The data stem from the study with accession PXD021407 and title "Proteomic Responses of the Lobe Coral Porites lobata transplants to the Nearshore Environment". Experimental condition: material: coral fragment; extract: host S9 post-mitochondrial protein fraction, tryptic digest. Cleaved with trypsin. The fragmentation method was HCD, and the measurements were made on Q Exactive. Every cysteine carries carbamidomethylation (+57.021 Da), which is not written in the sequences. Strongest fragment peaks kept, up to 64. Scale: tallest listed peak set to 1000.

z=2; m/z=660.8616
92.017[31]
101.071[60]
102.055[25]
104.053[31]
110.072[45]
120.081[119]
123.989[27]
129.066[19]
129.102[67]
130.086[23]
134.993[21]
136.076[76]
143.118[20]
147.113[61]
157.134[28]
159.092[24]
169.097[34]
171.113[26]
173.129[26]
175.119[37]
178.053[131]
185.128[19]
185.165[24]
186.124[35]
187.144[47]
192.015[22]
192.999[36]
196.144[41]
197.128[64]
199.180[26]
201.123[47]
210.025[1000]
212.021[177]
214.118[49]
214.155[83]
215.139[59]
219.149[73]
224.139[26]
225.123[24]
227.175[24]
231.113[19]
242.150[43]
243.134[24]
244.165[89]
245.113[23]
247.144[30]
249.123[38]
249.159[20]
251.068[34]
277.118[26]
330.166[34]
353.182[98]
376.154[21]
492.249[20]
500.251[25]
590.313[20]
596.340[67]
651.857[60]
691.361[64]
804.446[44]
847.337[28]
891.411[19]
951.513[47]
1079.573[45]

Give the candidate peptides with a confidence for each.
QIQFITSSATPK [99%]

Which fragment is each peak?
147.11	y1
244.17	y2
590.31	y6
691.36	y7
804.45	y8
951.51	y9
1079.57	y10
242.15	b2
129.10	y1-H2O
130.09	y1-NH3
224.14	b2-H2O
225.12	b2-NH3
353.18	b3-NH3
500.25	b4-NH3
101.07	a1
214.16	a2
651.86	prec-H2O++
120.08	immonium F

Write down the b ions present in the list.
b2.